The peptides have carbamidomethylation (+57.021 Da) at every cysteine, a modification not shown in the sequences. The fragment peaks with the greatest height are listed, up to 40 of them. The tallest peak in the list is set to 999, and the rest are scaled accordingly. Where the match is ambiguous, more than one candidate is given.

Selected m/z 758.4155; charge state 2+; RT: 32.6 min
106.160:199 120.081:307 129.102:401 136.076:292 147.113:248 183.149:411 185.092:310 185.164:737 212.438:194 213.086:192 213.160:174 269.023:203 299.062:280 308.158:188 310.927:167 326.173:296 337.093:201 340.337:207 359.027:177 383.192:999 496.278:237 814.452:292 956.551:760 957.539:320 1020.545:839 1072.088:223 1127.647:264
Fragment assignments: 147.113: y1 +K | 1020.545: y9 | 213.086: b2 +DP | 326.173: b3 +L | 383.192: b4 +G | 496.278: b5 +L | 129.102: y1-H2O | 956.551: y9-CH4SO | 308.158: b3-H2O | 185.092: a2 | 120.081: imm. F | 957.539: y9-CH4SO 13C
First choice: DPLGLPIGM(ox)QFIAK - high, 90%
PTMs: oxidation on M9
Theoretical neutral mass: 1514.8167 Da
Error: -0.2 ppm
Explained intensity: 56%
Cleavages seen: 5 of 13
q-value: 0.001
Protein match: Glutamyl-tRNA(Gln) amidotransferase subunit A (gatA, P56114)
Protein positions: 417-430
Taxon: Helicobacter pylori
Order taken from the database: D1-P2, P6-A13

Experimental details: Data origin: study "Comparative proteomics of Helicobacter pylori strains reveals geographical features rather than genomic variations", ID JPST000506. Sample details: organism: Helicobacter pylori. Cleavage enzyme: trypsin.